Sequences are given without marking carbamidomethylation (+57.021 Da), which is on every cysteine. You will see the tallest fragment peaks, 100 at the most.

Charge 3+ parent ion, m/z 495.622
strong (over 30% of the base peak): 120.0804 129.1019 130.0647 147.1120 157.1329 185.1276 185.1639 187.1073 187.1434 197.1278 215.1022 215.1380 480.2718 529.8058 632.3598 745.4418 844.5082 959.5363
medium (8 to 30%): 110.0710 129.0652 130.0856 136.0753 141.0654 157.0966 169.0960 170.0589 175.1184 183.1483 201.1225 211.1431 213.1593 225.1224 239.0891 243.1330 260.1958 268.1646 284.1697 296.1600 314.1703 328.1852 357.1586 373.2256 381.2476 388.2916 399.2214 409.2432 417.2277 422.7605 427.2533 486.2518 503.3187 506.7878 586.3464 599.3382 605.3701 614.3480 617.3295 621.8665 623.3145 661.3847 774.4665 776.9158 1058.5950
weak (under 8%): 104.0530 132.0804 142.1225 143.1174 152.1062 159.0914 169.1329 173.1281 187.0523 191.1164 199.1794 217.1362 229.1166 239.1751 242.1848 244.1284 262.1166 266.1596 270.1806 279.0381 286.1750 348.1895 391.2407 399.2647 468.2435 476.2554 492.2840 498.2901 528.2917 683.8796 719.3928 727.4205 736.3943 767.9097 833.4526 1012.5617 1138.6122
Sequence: ELALVDVLEDKLK, 50% / ELALVDVIEDKLK, 50%
Peak annotations for the leading candidate: 147.1120 is y1 | 260.1958 is y2 | 388.2916 is y3 | 503.3187 is y4 | 632.3598 is y5 | 745.4418 is y6 | 373.2256 is y6²⁺ | 844.5082 is y7 | 422.7605 is y7²⁺ | 959.5363 is y8 | 480.2718 is y8²⁺ | 1058.5950 is y9 | 529.8058 is y9²⁺ | 586.3464 is y10²⁺ | 621.8665 is y11²⁺ | 243.1330 is b2 | 314.1703 is b3 | 427.2533 is b4 | 129.1019 is y1-H2O | 130.0856 is y1-NH3 | 242.1848 is y2-H2O | 614.3480 is y5-H2O | 225.1224 is b2-H2O | 296.1600 is b3-H2O | 409.2432 is b4-H2O | 215.1380 is a2 | 286.1750 is a3 | 328.1852 is LVD internal | 399.2214 is ALVD internal | 486.2518 is LEDK internal

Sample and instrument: The specimen is from Homo sapiens. Sample details: material: glioblastoma cell line cells. Dissociation method: HCD.